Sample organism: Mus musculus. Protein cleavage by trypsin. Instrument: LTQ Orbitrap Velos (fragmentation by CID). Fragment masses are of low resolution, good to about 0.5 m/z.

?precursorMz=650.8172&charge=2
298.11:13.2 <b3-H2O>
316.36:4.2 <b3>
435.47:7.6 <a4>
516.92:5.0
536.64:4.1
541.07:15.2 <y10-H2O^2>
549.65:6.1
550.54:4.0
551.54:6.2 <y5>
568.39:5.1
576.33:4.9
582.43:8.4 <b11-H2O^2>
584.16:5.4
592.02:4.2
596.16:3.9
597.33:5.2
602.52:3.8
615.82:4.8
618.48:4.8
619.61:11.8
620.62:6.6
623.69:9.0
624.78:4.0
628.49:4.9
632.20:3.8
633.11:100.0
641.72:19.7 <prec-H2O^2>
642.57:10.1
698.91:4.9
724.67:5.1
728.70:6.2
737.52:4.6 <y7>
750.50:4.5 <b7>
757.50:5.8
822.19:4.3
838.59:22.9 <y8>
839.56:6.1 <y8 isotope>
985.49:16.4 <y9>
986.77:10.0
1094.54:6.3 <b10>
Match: TTIFTDAKESST, probability 0.99
Modified residues: none
Monoisotopic mass: 1299.6194 Da
Bond coverage: 5 of 11
Precursor neutral mass: 1299.620 Da
Peptide ends: one end was not made by the enzyme
Residues whose order the peaks leave open: T1-I3, D6-A7, K8-S10, S11-T12